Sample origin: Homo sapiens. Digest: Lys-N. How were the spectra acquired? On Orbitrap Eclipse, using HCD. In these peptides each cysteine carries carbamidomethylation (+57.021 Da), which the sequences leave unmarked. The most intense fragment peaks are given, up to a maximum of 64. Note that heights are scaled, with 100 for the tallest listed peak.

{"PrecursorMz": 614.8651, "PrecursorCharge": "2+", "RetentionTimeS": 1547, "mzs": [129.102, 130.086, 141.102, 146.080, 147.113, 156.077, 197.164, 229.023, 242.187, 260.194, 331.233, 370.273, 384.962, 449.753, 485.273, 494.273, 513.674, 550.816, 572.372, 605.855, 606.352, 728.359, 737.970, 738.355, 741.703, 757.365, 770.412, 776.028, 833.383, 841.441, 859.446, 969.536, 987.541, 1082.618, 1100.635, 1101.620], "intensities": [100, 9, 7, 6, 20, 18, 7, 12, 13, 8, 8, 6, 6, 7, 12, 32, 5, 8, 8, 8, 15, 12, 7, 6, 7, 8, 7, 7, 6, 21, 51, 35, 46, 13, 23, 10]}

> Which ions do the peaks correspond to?
129.102 is y1-H2O; 130.086 is y1-NH3; 147.113 is y1; 242.187 is b2; 260.194 is y2; 331.233 is y3; 449.753 is b8++; 485.273 is b9++; 494.273 is y9++; 550.816 is y10++; 572.372 is y5; 605.855 is parent-H2O++; 606.352 is parent-NH3++; 841.441 is y8-H2O; 859.446 is y8; 969.536 is b9; 987.541 is y9; 1082.618 is b10; 1100.635 is y10

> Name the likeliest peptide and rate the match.
KLKGDDLQAIK
Match confidence: 99%

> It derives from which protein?
Heterogeneous nuclear ribonucleoprotein C-like 1 (HNRNPCL1, O60812), residues 174 to 184; number of other genes with the same peptide: 3.

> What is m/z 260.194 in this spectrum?
It is y2 at m/z 260.194: the last 2 residues (IK), charge 1+.